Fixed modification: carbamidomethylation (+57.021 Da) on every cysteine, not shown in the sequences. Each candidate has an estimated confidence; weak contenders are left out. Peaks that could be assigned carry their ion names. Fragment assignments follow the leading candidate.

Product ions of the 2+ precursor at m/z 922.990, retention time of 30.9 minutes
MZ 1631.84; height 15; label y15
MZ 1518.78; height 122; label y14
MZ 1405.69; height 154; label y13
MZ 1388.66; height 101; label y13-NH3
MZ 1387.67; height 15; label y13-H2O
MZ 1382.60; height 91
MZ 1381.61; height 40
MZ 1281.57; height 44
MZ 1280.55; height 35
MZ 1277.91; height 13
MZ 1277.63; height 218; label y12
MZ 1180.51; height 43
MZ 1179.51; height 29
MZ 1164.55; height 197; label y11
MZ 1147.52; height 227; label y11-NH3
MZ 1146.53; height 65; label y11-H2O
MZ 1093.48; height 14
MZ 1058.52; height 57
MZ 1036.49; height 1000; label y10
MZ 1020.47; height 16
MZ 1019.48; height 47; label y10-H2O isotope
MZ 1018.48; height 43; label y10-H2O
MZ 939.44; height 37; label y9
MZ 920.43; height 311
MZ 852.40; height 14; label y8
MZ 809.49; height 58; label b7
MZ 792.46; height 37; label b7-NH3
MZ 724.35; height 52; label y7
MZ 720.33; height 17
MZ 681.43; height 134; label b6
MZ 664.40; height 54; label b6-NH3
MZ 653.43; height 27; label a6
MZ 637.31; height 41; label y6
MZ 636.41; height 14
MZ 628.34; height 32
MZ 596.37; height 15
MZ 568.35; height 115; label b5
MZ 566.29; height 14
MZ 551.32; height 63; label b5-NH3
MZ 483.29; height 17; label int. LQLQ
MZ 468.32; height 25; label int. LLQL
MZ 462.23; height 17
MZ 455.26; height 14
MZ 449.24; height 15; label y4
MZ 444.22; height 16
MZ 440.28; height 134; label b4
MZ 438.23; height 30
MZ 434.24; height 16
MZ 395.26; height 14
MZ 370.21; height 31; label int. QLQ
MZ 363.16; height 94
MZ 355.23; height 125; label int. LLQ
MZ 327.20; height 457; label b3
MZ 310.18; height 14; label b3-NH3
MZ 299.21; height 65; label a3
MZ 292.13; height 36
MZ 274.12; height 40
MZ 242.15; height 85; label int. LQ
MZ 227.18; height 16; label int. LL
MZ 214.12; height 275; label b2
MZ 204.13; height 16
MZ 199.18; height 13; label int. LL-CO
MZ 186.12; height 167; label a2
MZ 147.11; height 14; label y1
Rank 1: NVLLQLQPSQSSTNSTK
Assignment confidence: 0.99
PTMs: none
Formula: C77H133N23O29
Organism: Nezara viridula
Neutral mass: 1843.965 Da
Order taken from the database: N1-V2, S12-T13, N14-T16
Probable co-eluting peptide: GSFAVTTSGDPPYCEVR [z=2] - b3 292.13, b4 363.16, b5 462.23, y7 920.43, y10 1179.51, y12 1381.61

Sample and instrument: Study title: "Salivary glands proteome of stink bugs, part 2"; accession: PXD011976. Sample organism: Nezara viridula. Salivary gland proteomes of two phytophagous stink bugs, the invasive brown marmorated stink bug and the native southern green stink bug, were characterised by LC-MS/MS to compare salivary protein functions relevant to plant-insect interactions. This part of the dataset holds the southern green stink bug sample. Sample conditions: material: salivary glands; sex and stage: mature female; extract: soluble protein extract, trypsin digest. Proteolysis was carried out with trypsin. The instrument used was Q Exactive Plus.